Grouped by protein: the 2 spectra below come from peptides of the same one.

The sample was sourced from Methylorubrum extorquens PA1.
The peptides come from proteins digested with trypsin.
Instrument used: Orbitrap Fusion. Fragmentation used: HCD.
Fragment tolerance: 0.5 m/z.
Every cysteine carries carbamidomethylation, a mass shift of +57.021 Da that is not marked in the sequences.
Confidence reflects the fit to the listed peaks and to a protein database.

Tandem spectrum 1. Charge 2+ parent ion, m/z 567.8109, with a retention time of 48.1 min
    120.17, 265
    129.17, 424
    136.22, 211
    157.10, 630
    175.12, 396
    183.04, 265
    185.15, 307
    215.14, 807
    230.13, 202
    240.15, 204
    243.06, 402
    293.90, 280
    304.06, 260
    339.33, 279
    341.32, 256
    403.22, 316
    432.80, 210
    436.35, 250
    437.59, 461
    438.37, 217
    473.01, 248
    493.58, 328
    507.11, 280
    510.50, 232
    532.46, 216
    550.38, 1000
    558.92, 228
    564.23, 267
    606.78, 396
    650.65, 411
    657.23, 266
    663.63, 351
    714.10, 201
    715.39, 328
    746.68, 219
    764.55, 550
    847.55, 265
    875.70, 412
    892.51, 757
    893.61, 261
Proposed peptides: {"IEQTIFVER": "confident"}
Ion assignments: 120.17 is immonium F | 157.10 is y(1)-H2O | 175.12 is y(1) | 215.14 is a(2) | 243.06 is b(2) | 304.06 is y(2) | 403.22 is y(3) | 550.38 is y(4) | 558.92 is prec-H2O 2+ | 663.63 is y(5) | 764.55 is y(6) | 892.51 is y(7) | 893.61 is y(7) isotope

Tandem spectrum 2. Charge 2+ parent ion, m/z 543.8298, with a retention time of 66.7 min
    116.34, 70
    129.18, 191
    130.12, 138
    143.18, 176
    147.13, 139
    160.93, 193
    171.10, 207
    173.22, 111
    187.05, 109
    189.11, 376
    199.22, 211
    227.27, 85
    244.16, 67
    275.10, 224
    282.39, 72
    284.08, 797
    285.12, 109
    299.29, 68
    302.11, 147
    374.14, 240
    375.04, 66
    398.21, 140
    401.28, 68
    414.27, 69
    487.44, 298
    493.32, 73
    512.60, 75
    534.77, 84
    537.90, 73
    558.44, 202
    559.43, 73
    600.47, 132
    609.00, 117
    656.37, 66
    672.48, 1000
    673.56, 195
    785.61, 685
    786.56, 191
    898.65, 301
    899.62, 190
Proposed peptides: {"STLLNALVGAK": "confident"}
Ion assignments: 129.18 is y(1)-H2O | 147.13 is y(1) | 171.10 is b(2)-H2O | 189.11 is b(2) | 244.16 is y(5) 2+ | 275.10 is y(3) | 284.08 is b(3)-H2O | 302.11 is b(3) | 374.14 is y(4) | 375.04 is y(4) isotope | 487.44 is y(5) | 534.77 is prec-H2O 2+ | 558.44 is y(6) | 559.43 is y(6) isotope | 600.47 is b(6) | 672.48 is y(7) | 673.56 is y(7) isotope | 785.61 is y(8) | 786.56 is y(8) isotope | 898.65 is y(9) | 899.62 is y(9) isotope

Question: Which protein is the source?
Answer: GTPase Era (era, A0A1P8QUH7).

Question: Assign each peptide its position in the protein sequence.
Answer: STLLNALVGAK (47-57), IEQTIFVER (255-263).

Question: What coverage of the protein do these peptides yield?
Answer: They account for 20 of the protein's 326 residues (6%).